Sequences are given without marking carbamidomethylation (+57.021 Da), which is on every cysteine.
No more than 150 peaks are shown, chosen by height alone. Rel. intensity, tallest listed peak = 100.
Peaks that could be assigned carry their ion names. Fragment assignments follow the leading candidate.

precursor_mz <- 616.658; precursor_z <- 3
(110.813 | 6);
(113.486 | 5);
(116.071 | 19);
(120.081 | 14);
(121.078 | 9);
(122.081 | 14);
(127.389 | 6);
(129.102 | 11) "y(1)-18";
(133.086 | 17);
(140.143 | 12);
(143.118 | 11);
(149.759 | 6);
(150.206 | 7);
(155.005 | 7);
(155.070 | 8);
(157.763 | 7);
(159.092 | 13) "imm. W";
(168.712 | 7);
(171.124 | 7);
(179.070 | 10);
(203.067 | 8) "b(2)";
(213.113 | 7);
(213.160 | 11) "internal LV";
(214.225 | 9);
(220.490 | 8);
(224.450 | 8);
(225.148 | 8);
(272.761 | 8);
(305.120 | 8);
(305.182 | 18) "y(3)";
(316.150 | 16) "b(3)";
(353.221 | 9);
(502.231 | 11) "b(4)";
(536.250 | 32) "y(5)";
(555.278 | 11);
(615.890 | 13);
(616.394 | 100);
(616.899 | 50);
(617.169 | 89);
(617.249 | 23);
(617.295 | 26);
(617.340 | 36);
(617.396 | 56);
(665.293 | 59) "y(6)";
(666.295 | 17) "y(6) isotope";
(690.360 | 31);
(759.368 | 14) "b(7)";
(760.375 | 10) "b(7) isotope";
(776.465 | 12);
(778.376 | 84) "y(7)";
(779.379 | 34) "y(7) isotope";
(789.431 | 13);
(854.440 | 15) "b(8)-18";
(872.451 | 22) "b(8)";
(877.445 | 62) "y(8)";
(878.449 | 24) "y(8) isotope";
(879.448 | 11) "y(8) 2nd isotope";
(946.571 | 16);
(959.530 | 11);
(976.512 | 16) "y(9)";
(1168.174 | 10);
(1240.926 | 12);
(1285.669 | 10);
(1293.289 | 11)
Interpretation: SDIWSLGLVVLECATGK [0.99]
Intensity explained: 39% | Source protein: Mitogen-activated protein kinase kinase 2 (MKK2, Q9S7U9) | Location: 248-264 | Protein's organism: Arabidopsis thaliana | Observed mass: 1846.952 Da | Order not fixed by the main ion series: S1-D2, S5-G7, C13-A14, T15-K17

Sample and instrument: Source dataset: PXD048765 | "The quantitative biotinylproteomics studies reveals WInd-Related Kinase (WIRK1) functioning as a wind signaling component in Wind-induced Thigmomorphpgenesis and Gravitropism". The sample under study is from Arabidopsis thaliana. Aerial tissue urea extraction, streptavidin enrichment of biotinylproteins, SDS-PAGE in-gel trypsin digestion, streptavidin enrichment of biotinylpeptides, C18 nanoLC, Orbitrap Fusion Lumos, HCD, data-dependent acquisition. Recorded for this sample: material: aerial parts; treatment: wind 4 m/s for 5 min; genotype: MKK1-TurboID transgenic. Measurements were performed with Orbitrap Fusion Lumos as the instrument.